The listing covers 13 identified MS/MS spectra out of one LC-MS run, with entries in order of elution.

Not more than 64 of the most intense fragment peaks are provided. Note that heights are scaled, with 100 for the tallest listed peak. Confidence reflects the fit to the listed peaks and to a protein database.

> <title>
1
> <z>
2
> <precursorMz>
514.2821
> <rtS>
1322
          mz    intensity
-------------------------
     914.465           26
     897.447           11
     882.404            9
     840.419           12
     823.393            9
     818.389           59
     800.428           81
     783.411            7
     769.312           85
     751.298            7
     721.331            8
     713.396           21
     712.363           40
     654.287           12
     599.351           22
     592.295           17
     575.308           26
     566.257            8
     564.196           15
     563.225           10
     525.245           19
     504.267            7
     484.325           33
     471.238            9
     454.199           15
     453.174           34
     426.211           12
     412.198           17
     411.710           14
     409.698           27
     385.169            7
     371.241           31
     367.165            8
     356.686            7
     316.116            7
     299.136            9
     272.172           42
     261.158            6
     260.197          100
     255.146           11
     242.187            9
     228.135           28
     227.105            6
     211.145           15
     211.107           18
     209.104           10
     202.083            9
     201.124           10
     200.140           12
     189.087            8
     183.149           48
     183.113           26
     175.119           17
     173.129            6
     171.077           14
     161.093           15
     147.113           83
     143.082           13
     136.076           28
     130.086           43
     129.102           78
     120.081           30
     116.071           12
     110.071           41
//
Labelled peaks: 175.12 -> y1; 200.14 -> a2; 211.11 -> b2-NH3; 228.14 -> b2; 255.15 -> y2-NH3; 272.17 -> y2; 371.24 -> y3; 484.33 -> y4; 599.35 -> y5; 713.40 -> y6; 800.43 -> y7; 897.45 -> y8-NH3; 914.47 -> y8
Candidate: LNSNDIVPR
Reliability: 99%
Chemical formula: C43H74N14O15 | Bonds covered: 8 of 8 | Observed mass: 1026.550 Da | Order taken from the database: none

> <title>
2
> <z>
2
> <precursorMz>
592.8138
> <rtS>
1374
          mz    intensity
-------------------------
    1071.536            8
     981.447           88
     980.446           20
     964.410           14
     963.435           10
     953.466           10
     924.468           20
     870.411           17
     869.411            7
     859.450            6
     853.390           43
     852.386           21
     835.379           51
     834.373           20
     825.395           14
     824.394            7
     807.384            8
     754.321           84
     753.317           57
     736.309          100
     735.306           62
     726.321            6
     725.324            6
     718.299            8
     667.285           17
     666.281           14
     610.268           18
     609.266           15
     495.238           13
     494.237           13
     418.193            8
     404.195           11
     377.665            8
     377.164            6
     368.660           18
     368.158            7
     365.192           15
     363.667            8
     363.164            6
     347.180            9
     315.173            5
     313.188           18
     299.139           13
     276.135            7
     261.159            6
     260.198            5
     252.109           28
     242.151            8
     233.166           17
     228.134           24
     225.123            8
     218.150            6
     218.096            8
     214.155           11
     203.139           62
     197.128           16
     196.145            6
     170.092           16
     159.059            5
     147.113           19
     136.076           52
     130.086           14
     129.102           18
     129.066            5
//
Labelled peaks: 129.10 -> y1-H2O; 130.09 -> y1-NH3; 136.08 -> immonium Y; 147.11 -> y1; 233.17 -> a2; 261.16 -> b2; 924.47 -> y7; 1071.54 -> y8
Candidate: IFYEDELKK
Reliability: 90%
Chemical formula: C56H85N11O17 | Bonds covered: 3 of 8 | Observed mass: 1183.613 Da | Order taken from the database: Y3-K8

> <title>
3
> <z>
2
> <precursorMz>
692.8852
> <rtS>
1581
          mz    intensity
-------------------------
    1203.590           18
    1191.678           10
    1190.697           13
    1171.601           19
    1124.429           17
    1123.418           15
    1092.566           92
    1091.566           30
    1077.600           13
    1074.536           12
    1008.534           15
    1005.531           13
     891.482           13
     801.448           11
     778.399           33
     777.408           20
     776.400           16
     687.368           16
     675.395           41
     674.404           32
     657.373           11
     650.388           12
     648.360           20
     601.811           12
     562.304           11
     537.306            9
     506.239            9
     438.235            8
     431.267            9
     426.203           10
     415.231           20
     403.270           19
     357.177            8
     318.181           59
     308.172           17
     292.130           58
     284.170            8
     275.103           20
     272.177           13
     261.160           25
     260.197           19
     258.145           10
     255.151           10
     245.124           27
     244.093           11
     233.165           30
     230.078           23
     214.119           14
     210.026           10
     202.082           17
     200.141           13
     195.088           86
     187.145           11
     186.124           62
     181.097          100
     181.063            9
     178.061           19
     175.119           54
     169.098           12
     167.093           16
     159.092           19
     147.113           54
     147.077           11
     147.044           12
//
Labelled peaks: 147.11 -> y1; 167.09 -> a2; 195.09 -> b2; 260.20 -> y2; 308.17 -> b3; 1077.60 -> y9
Candidate: GHINEVAIQYIK
Reliability: 90%
Chemical formula: C63H101N17O18 | Bonds covered: 4 of 11 | Observed mass: 1383.756 Da | Order taken from the database: G1-H2, N4-Y10

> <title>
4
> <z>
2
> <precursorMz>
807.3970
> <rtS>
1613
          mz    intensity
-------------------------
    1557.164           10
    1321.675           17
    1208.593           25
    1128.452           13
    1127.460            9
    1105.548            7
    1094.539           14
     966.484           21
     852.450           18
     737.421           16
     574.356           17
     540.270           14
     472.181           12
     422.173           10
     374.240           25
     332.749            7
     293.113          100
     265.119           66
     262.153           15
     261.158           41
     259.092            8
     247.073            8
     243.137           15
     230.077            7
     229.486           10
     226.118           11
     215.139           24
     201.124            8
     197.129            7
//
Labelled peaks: 201.12 -> internal SL; 230.08 -> internal ND; 261.16 -> y2; 265.12 -> a2; 293.11 -> b2; 374.24 -> y3; 472.18 -> internal NQND; 574.36 -> y5; 737.42 -> y6; 852.45 -> y7; 966.48 -> y8; 1094.54 -> y9; 1127.46 -> b9; 1208.59 -> y10; 1321.68 -> y11
Candidate: YEINQNDYSLINK
Reliability: 99%
Chemical formula: C71H108N18O25 | Bonds covered: 10 of 12 | Observed mass: 1612.779 Da | Order taken from the database: Y1-E2, N12-K13

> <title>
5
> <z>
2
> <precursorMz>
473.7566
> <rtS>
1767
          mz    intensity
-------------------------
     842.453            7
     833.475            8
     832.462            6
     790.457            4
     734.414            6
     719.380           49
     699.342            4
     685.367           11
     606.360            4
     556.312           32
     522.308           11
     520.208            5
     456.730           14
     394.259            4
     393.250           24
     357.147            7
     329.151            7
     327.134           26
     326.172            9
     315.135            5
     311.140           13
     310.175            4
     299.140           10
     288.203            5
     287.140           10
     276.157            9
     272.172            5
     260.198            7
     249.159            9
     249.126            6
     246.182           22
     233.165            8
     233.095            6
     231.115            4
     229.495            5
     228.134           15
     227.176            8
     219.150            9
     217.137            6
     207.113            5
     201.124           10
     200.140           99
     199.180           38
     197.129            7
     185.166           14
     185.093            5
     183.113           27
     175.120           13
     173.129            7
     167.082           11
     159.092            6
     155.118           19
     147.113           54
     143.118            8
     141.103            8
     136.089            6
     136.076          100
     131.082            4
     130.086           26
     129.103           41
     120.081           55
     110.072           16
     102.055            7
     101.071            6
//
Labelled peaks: 120.08 -> immonium F; 129.10 -> y1-H2O; 130.09 -> y1-NH3; 136.08 -> immonium Y; 147.11 -> y1; 200.14 -> a2; 228.13 -> b2; 246.18 -> y2; 299.14 -> internal YY-CO; 311.14 -> internal YF; 327.13 -> internal YY; 393.25 -> y3; 556.31 -> y4; 719.38 -> y5; 832.46 -> y6
Candidate: NLYYFVK
Reliability: 99%
Chemical formula: C48H67N9O11 | Bonds covered: 6 of 6 | Observed mass: 945.499 Da | Order taken from the database: none

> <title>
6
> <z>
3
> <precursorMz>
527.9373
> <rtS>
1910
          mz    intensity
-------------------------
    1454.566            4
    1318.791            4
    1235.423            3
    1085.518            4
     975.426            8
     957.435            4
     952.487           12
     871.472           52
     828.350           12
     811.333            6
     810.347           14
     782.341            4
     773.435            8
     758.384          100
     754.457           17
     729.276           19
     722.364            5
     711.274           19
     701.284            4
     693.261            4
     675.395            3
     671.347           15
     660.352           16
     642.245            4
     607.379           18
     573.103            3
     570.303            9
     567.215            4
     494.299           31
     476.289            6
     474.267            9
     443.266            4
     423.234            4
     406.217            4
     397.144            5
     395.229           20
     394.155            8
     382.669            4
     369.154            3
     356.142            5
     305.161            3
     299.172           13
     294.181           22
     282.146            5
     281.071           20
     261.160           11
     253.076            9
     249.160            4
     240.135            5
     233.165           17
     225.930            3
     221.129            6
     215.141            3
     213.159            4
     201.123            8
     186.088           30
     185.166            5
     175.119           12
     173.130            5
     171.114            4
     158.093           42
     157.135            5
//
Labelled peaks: 294.18 -> y2; 356.14 -> b8-H2O 2+; 369.15 -> a4; 395.23 -> y3; 397.14 -> b4; 476.29 -> y4-H2O; 494.30 -> y4; 567.22 -> b6-H2O; 607.38 -> y5; 642.25 -> b7; 701.28 -> a8; 711.27 -> b8-H2O; 729.28 -> b8; 754.46 -> y6; 810.35 -> b9-H2O; 828.35 -> b9; 975.43 -> b10
Candidate: GSDHSTGSVFIVTFK
Reliability: 99%
Chemical formula: C71H108N18O23 | Bonds covered: 8 of 14 | Observed mass: 1580.790 Da | Order taken from the database: G1-H4, S5-G7, F14-K15
Probably co-isolated: NAISTFFTR, charge 2, m/z 528.78; its peaks: 175.12 -> y1; 186.09 -> b2; 299.17 -> b3; 423.23 -> y3; 570.30 -> y4; 671.35 -> y5; 758.38 -> y6; 871.47 -> y7

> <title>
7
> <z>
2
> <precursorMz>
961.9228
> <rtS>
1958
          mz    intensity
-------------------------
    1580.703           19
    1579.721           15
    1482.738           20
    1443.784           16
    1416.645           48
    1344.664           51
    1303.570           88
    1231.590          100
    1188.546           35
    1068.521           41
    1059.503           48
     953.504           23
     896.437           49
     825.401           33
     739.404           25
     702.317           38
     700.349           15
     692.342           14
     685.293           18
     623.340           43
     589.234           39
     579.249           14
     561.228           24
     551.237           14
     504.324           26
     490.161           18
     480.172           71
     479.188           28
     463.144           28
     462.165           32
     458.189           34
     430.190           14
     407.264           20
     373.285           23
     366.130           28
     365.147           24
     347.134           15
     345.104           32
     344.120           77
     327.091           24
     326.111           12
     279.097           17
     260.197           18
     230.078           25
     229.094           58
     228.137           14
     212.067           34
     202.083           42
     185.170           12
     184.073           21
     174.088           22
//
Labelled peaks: 212.07 -> b2-NH3; 229.09 -> b2; 260.20 -> y2; 326.11 -> b3-H2O; 327.09 -> b3-NH3; 344.12 -> b3; 407.26 -> y3; 490.16 -> b4-NH3; 623.34 -> y5; 825.40 -> y7; 896.44 -> y8; 1059.50 -> y9; 1188.55 -> y10; 1303.57 -> y11; 1416.65 -> y12; 1579.72 -> y13
Candidate: NNDYLDEYASDSEFLK
Reliability: 99%
Chemical formula: C84H119N19O33 | Bonds covered: 11 of 15 | Observed mass: 1921.831 Da | Order taken from the database: S10-D11, S12-E13, L15-K16
Probably co-isolated: NSYDVIYDVDTNTYIK, charge 2, m/z 961.96; its peaks: 202.08 -> b2; 365.15 -> b3; 480.17 -> b4; 739.40 -> y6; 1068.52 -> y9; 1231.59 -> y10; 1344.66 -> y11

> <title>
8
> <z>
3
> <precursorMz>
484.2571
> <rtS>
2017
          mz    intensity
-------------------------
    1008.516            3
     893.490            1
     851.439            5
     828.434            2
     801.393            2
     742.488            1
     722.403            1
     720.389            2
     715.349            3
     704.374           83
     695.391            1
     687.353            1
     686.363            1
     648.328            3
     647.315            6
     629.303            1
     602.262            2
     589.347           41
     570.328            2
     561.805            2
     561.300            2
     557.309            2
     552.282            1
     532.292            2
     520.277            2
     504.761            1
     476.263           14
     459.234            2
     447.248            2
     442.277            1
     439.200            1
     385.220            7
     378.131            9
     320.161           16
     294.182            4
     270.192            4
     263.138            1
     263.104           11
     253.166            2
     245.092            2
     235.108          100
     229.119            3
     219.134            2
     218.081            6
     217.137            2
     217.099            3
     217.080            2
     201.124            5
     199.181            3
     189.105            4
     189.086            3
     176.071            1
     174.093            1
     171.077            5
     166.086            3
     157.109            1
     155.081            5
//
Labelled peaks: 189.09 -> a2; 217.08 -> b2; 294.18 -> y2; 447.25 -> y7 2+; 504.76 -> y8 2+; 561.30 -> y9 2+; 561.81 -> y9 2+ iso1; 570.33 -> y4; 893.49 -> y7; 1008.52 -> y8
Candidate: TDLLDSHVYIFK
Reliability: 90%
Chemical formula: C68H103N15O20 | Bonds covered: 6 of 11 | Observed mass: 1449.749 Da | Order taken from the database: T1-D2, S6-V8, Y9-I10, F11-K12

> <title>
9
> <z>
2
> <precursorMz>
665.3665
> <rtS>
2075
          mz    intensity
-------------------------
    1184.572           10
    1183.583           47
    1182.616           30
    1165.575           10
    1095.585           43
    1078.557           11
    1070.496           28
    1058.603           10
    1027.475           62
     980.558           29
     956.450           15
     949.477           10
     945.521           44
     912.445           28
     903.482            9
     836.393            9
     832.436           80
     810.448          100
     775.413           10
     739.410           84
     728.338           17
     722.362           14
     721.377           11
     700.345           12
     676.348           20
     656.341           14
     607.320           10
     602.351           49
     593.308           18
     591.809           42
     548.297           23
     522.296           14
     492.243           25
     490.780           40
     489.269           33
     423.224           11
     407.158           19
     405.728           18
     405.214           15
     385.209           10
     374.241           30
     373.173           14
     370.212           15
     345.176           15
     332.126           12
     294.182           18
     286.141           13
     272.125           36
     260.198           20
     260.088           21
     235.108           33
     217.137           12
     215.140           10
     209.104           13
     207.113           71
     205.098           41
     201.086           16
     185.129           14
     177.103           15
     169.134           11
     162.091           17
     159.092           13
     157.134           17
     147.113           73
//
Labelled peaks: 201.09 -> b2; 272.13 -> b3; 385.21 -> b4; 676.35 -> y5; 775.41 -> y6; 832.44 -> y7; 945.52 -> y8; 1058.60 -> y9
Candidate: EAALLGVEIMQR
Reliability: 90%
Chemical formula: C57H100N16O18S | Bonds covered: 6 of 11 | Observed mass: 1328.718 Da | Order taken from the database: E1-A2, E8-R12

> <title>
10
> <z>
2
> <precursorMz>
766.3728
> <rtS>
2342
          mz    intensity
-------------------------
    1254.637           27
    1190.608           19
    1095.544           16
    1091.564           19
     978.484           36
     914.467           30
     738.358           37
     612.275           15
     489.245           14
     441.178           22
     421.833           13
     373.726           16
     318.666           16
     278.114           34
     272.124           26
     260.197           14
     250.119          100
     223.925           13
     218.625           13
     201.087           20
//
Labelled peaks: 250.12 -> a2; 260.20 -> y2; 278.11 -> b2; 441.18 -> b3; 978.48 -> y8; 1091.56 -> y9; 1254.64 -> y10
Candidate: NYYLDEIM(ox)DVLK
Reliability: 90%
Chemical formula: C69H106N14O23S | Bonds covered: 4 of 11 | Observed mass: 1530.731 Da | Order taken from the database: N1-Y2, D5-V10, L11-K12

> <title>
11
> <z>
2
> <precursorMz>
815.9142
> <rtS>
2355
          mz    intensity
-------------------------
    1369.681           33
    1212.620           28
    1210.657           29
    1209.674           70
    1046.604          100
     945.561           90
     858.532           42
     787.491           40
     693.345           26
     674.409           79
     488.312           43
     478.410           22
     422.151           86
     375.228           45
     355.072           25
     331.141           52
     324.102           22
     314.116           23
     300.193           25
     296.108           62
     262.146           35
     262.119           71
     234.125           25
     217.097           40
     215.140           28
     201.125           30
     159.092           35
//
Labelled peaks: 201.13 -> internal IS; 234.13 -> a2; 262.12 -> b2; 296.11 -> internal C(cam)Y-CO; 300.19 -> internal ISV; 324.10 -> internal C(cam)Y; 375.23 -> y3; 422.15 -> b3; 488.31 -> y4; 674.41 -> y6; 787.49 -> y7; 858.53 -> y8; 945.56 -> y9; 1046.60 -> y10; 1209.67 -> y11; 1369.68 -> b12
Candidate: FNC(cam)YTSAISVLLDK
Reliability: 99%
Chemical formula: C73H115N17O23S | Bonds covered: 10 of 13 | Observed mass: 1629.814 Da | Order taken from the database: F1-N2, S9-V10, D13-K14

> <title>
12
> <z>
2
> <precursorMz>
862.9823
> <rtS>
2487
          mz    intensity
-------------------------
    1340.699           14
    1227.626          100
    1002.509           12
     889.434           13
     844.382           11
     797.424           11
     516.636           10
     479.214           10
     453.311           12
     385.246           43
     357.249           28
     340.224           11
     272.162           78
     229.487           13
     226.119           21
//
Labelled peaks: 226.12 -> internal PQ; 272.16 -> b3; 357.25 -> a4; 385.25 -> b4; 479.21 -> internal LSYD; 889.43 -> y7; 1002.51 -> y8; 1227.63 -> y10; 1340.70 -> y11
Candidate: TGLLLPQLSYDLTYK
Reliability: 90%
Chemical formula: C81H129N17O24 | Bonds covered: 5 of 14 | Observed mass: 1723.950 Da | Order taken from the database: T1-L3, P6-Q7, S9-K15

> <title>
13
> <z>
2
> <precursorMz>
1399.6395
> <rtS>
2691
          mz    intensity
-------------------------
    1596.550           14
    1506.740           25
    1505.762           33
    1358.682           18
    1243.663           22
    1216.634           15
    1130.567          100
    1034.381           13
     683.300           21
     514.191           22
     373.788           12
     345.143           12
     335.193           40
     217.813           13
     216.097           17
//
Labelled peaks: 216.10 -> b2; 335.19 -> y3; 345.14 -> b3; 514.19 -> b4-NH3; 683.30 -> internal PNNLED; 1034.38 -> b8-NH3; 1130.57 -> y10; 1243.66 -> y11; 1358.68 -> y12; 1505.76 -> y13
Candidate: QSEWFDEEEIFDLPNNLEDITSK
Reliability: 90%
Chemical formula: C124H180N28O46 | Bonds covered: 7 of 22 | Observed mass: 2797.264 Da | Order taken from the database: Q1-S2, W4-I10, P14-I20, T21-K23

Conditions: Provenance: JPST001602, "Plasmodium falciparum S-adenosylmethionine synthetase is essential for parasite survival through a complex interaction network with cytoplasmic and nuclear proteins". The sample: organism: Plasmodium falciparum; strain: NF54; extract: streptavidin pull-down of biotinylated proteins; method: nanoLC-MS/MS Orbitrap Exploris 480 DDA positive mode. The digest was prepared with trypsin. MS2 fragmentation method: HCD.